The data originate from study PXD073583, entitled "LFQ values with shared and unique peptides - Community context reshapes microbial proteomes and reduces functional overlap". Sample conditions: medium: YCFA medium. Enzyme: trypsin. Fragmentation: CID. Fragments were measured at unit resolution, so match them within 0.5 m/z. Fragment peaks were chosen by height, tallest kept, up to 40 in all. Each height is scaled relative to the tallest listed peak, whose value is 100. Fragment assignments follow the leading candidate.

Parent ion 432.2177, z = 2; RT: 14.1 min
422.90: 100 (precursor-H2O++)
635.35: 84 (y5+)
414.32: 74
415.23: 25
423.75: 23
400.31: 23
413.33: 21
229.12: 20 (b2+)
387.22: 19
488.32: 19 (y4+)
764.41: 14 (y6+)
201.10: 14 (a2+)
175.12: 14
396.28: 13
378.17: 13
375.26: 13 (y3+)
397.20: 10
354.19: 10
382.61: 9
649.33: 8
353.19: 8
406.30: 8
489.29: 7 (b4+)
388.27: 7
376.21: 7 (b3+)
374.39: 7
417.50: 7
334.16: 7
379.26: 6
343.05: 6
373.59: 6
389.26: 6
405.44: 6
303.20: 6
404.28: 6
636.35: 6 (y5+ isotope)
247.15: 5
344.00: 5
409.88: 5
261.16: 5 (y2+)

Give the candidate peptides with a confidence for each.
VEM(+15.99)LNNK
ID confidence: secure